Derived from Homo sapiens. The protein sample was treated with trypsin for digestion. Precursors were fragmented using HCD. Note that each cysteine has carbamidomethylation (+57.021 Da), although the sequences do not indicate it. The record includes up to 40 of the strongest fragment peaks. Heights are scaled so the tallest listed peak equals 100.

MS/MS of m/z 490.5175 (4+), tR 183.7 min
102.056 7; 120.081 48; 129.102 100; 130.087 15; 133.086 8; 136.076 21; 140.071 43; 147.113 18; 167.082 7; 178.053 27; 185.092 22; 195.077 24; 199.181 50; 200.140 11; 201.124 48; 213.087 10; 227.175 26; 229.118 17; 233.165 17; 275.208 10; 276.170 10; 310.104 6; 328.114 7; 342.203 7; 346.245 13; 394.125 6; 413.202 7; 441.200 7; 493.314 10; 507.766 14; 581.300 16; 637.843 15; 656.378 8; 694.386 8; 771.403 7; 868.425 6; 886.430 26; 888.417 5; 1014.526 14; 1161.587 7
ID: ETDLLILFKDDYFAKK (99%)
Modified residues: none | Bonds covered: 11 of 15 | Source protein: Lupus La protein (SSB, P05455) | Position in protein: 177-192 | Species: Homo sapiens | Neutral mass: 1958.041 Da | Residues the ladder does not order: E1-L5
Fragment assignments: {"y1-H2O": 129.102, "imm. F": 120.081, "y7": 886.430, "imm. Y": 136.076, "y1": 147.113, "y9++": 581.300, "y10++": 637.843, "y1-NH3": 130.087, "y8": 1014.526, "y8++": 507.766, "y3": 346.245, "y2": 275.208, "y4": 493.314, "b2-H2O": 213.087, "y11++": 694.386, "y5": 656.378, "b4-H2O": 441.200, "y6": 771.403, "internal-DLL": 342.203, "y9": 1161.587, "b3-H2O": 328.114, "a1": 102.056, "internal-DDY": 394.125, "y7-H2O": 868.425}